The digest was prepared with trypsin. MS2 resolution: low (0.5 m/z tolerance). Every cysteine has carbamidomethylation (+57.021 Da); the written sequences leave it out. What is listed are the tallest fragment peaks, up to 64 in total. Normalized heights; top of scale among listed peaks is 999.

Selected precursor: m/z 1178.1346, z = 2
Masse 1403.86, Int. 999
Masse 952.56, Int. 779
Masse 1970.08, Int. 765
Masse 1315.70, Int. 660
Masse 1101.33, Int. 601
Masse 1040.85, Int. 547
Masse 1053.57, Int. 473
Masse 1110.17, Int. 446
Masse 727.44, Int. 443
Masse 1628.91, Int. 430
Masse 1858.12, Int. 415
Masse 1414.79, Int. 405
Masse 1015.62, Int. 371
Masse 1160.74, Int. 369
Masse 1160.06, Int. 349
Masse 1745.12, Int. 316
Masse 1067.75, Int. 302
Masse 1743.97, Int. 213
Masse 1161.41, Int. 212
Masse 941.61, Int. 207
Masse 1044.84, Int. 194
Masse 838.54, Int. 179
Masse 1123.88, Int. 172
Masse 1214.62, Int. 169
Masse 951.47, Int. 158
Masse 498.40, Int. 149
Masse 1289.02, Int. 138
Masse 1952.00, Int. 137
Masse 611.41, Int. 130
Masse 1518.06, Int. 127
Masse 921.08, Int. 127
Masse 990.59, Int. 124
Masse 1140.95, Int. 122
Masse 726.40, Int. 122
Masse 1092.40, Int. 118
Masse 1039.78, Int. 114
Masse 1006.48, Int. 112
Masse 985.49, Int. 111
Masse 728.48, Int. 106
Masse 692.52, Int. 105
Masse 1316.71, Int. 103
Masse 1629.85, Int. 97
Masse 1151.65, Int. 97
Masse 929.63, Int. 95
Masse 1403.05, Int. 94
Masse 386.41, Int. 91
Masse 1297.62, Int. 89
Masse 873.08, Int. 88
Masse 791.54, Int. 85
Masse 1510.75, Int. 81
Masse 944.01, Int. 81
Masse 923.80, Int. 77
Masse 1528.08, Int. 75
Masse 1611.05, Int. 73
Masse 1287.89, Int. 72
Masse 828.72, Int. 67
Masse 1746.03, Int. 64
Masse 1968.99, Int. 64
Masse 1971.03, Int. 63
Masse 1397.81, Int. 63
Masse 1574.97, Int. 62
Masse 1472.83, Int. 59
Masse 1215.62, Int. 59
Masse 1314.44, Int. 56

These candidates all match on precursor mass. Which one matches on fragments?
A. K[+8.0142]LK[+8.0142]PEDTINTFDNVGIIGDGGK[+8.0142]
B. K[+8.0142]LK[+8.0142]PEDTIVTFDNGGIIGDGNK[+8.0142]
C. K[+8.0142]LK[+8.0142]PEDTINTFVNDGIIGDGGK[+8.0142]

B fits best.

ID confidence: 99%
Assignments: y5 at 498.40; y6 at 611.41; y9 at 838.54; y10 at 952.56; y11 at 1067.75; y12 at 1214.62; y13 at 1315.70; y14 at 1414.79; y16 at 1628.91; y17 at 1743.97; y19 at 1970.08; y19++ at 985.49; y20++ at 1053.57; y21++ at 1110.17; b3 at 386.41; b6 at 727.44; b7 at 828.72; b8 at 941.61; b9 at 1040.85; b12 at 1403.86; b14 at 1574.97; b16 at 1745.12; b17 at 1858.12; b17++ at 929.63; b19++ at 1015.62; y13-H2O at 1297.62; y14-NH3 at 1397.81; y15-NH3 at 1510.75; y16-H2O at 1611.05; y19-H2O at 1952.00; b8-H2O at 923.80; b10-H2O at 1123.88; b21++ or y21-H2O++ at 1101.33; b6 13C at 728.48; y12 13C at 1215.62; y13 13C at 1316.71; y16 13C at 1629.85; b16 13C at 1746.03; y19 13C at 1971.03